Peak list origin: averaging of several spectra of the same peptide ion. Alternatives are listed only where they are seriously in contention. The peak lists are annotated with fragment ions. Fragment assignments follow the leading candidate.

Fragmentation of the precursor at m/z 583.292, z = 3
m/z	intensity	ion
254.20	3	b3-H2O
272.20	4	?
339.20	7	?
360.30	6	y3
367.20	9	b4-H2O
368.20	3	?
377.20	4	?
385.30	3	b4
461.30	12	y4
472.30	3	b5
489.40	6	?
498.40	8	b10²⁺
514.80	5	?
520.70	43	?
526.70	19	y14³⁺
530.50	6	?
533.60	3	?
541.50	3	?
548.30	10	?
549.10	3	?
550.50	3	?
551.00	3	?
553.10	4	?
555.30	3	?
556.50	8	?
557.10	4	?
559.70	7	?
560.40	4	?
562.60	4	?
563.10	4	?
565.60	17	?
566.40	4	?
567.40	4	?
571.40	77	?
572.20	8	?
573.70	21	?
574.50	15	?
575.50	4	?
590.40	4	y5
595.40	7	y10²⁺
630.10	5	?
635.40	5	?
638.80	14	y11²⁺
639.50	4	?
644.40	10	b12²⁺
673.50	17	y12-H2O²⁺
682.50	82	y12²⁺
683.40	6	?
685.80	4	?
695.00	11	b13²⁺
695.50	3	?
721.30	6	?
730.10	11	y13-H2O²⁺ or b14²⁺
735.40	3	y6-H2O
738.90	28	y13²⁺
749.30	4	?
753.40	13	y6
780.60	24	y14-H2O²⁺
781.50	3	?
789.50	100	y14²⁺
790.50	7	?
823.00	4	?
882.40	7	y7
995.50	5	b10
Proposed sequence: GITISSAHVEYETANR, probability 0.99
Molecular formula: C74H118N22O27
Monoisotopic mass: 1746.8537 Da
Explained intensity: 54%
Protein: Elongation factor Tu, mitochondrial (tuf1, Q9Y700)
Protein's organism: Schizosaccharomyces pombe
Residues whose order the peaks leave open: G1-I2, A7-V9, A14-R16

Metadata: Organism: Schizosaccharomyces pombe. Ions fragmented via CID. Fragment tolerance: 0.5 m/z.